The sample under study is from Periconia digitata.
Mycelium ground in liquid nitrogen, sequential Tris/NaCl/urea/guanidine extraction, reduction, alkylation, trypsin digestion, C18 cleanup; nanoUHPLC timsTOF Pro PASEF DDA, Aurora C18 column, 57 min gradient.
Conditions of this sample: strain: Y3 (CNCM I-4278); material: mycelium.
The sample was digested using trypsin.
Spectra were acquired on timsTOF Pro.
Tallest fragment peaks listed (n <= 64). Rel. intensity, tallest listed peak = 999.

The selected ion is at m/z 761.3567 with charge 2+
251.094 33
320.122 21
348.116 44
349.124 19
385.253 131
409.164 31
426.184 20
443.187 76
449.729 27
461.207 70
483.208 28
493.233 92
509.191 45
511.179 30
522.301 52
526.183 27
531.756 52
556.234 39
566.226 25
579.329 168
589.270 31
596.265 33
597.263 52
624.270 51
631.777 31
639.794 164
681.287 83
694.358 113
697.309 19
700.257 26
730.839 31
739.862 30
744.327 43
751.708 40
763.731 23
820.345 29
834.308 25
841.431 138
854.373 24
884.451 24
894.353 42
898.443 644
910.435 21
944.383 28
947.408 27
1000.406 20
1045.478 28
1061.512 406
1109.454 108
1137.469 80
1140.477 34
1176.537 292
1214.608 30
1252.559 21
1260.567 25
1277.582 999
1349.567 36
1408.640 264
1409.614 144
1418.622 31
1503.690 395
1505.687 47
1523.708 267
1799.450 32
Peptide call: IMTDYGFDGHPLR (confidence 0.99)
Modifications: none
Elemental formula: C68H100N18O20S
Explained intensity: 58%
Bonds covered: 10 of 12
Observed mass: 1520.699 Da
Residues the ladder does not order: P11-R13
Assigned peaks: y11 at 1277.582; y8 at 898.443; y9 at 1061.512; y10 at 1176.537; y12 at 1408.640; y5 at 579.329; y7 at 841.431; y3 at 385.253; y6 at 694.358; b6 at 681.287; b10 at 1137.469; b4 at 461.207; b5 at 624.270; y8^2+ at 449.729; y11-NH3 at 1260.567; int(GFD) at 320.122; b9 at 1000.406